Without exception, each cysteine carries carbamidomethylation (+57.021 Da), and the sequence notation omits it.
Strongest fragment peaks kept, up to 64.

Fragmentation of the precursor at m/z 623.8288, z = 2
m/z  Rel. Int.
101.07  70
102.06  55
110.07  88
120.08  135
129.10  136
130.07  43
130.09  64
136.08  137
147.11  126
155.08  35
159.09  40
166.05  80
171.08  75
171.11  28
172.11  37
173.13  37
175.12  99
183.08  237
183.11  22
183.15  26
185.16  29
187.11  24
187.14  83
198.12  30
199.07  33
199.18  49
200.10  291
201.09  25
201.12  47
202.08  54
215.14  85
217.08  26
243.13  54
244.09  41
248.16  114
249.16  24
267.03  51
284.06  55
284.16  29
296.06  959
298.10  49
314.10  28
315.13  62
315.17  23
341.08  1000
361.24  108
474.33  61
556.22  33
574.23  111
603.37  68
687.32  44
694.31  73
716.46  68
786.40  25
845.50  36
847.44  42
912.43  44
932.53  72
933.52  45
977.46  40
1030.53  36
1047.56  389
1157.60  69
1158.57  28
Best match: AQDSELEIITK (99%)
Modified residues: none
Molecular formula: C53H91N13O21
Calculated mass: 1245.6452 Da
Intensity explained: 34%
Bond coverage: 9 of 10
Protein match: Collagen alpha-6(VI) chain (col6a4a, A0AB32TBZ3)
Location: 1136-1146
Species: Danio rerio
Precursor neutral mass: 1245.643 Da
Labelled peaks:
147.11  y1
248.16  y2
361.24  y3
474.33  y4
603.37  y5
716.46  y6
845.50  y7
932.53  y8
1047.56  y9
200.10  b2
315.13  b3
129.10  y1-H2O
130.09  y1-NH3
1030.53  y9-NH3
1157.60  y10-H2O
183.08  b2-NH3
298.10  b3-NH3
172.11  a2
101.07  imm. Q
102.06  imm. E

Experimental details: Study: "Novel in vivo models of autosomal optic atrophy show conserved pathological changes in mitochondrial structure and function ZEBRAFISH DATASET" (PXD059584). organism=Danio rerio. Sample details: material: larval heads. Digestion was done with trypsin. Instrument for these spectra: Q Exactive. The peak lists were processed by MaxQuant, which moves fragments of known charge to their 1+ m/z.